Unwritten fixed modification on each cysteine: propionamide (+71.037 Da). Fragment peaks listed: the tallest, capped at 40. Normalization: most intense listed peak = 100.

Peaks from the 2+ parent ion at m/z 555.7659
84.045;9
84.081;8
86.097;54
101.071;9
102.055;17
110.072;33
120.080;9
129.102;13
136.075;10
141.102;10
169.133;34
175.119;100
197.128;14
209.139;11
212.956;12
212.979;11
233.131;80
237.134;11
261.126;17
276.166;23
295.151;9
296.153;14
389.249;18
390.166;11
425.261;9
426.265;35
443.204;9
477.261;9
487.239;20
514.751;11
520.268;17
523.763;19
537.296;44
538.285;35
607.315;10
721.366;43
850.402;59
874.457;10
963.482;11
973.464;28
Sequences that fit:
* M(+15.99)LENW(+31.99)ITR: probable
Formula: C47H75N13O16S
Calculated monoisotopic mass: 1109.5175 Da
Error: -0.3 ppm
Matched intensity: 54%
Protein: Glutamyl aminopeptidase (ENPEP, Q32LQ0)
Protein positions: 490-497
Taxon: Bos taurus
Precursor neutral mass: 1109.517 Da
Stretches of unproven order: none
Identified fragments:
175.12,y1
233.13,a2
850.40,y6
86.10,immonium L/I
721.37,y5
276.17,y2
523.76,prec-CH4SO++
389.25,y3
102.06,immonium E
261.13,b2
197.13,b2-CH4SO
963.48,y7
390.17,b3
607.32,y4
84.05,immonium E-H2O

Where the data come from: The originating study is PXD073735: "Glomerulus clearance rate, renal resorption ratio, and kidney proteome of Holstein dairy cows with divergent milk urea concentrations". Biological source: Bos taurus. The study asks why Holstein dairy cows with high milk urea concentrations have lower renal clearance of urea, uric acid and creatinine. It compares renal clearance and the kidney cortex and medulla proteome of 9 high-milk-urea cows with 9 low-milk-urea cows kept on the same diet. Conditions of this sample: strain: German Holstein; material: kidney cortex and medulla; medium: total mixed ration, 15% crude protein. Digestion enzyme: trypsin. Instrument used: Q Exactive HF.